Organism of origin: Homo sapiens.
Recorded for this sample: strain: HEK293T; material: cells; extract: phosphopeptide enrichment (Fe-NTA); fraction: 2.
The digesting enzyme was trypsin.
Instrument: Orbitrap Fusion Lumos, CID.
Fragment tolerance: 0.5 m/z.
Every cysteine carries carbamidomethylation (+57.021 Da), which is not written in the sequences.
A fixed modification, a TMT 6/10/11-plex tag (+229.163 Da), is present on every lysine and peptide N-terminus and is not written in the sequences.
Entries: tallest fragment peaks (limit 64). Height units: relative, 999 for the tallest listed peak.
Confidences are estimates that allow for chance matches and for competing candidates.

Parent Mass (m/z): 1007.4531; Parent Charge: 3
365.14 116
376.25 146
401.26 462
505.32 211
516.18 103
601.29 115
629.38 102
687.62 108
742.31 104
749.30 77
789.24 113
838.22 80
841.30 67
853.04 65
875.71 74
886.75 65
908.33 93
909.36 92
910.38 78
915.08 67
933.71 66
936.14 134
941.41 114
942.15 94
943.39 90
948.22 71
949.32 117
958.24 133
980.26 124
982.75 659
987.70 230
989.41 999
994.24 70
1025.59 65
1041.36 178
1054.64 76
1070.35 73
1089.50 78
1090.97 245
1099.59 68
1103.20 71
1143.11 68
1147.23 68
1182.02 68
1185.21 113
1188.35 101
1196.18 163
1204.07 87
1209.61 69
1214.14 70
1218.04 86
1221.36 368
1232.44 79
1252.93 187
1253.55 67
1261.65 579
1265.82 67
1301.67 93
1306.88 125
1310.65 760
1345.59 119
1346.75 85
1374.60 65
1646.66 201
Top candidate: GPLSEETEASDSVDGGHDS(ph)VILDPER
How sure: 90%
Modified residues: phosphorylation on S19 | Theoretical neutral mass: 3019.3498 Da | Mass error: -4.1 ppm | Bonds covered: 8 of 25 | Protein: Serine/threonine-protein kinase Nek3 (NEK3, P51956) | Organism: Homo sapiens | Residues the ladder does not order: G1-D11, S12-D14, G15-H17, D18-S19, P24-R26
Fragment assignments:
y(3) 401.26
y(4) 516.18
y(5) 629.38
y(6) 742.31
y(15)++ 838.22
y(7) 841.30
y(16)-H2O++ 886.75
b(17)++ 949.32
y(9)-H3PO4 1025.59
b(19)-H3PO4++ or y(20)-H3PO4++ 1041.36
b(8)-H2O 1054.64
b(22)-H3PO4++ 1204.07
b(22)++ 1252.93
b(23)-H3PO4++ 1261.65
b(23)-H2O++ 1301.67
b(23)++ 1310.65
b(11) 1345.59
b(11) M+1 1346.75
b(14) 1646.66